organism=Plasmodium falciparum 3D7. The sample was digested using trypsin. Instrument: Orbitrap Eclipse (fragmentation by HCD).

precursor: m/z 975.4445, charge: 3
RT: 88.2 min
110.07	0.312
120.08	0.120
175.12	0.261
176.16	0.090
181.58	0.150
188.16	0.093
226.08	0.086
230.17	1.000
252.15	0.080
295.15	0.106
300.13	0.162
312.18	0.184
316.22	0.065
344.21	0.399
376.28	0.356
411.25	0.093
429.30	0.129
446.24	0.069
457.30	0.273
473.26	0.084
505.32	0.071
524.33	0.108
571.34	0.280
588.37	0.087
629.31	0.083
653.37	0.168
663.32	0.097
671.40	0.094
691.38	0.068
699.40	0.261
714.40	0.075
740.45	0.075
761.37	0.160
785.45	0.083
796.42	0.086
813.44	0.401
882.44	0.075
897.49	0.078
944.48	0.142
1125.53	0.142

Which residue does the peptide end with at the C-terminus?
It is arginine (R).

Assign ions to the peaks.
175.12 y1 +R | 312.18 y2 +H | 411.25 y3 +V | 524.33 y4 +L | 653.37 y5 +E | 882.44 y7 +ND | 1125.53 y9 +NE | 344.21 b1 +(tmt)-N | 457.30 b2 +I | 571.34 b3 +N | 699.40 b4 +Q | 813.44 b5 +N | 944.48 b6 +M | 295.15 y2-NH3 | 796.42 b5-NH3 | 316.22 a1 | 429.30 a2 | 671.40 a4 | 785.45 a5 | 110.07 Imm-H | 120.08 Imm-F | 230.17 cleaved tag

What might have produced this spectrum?
- (tmt)-NINQNMQS(ph)FEGNINENDELVHR (confidence 99%)

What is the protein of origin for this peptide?
Uncharacterized protein (PF3D7_0524100, Q8I3M4), residues 889 to 910.

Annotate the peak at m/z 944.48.
The ion at m/z 944.48 is b6, corresponding to the first 6 residues (NINQNM), charge 1+.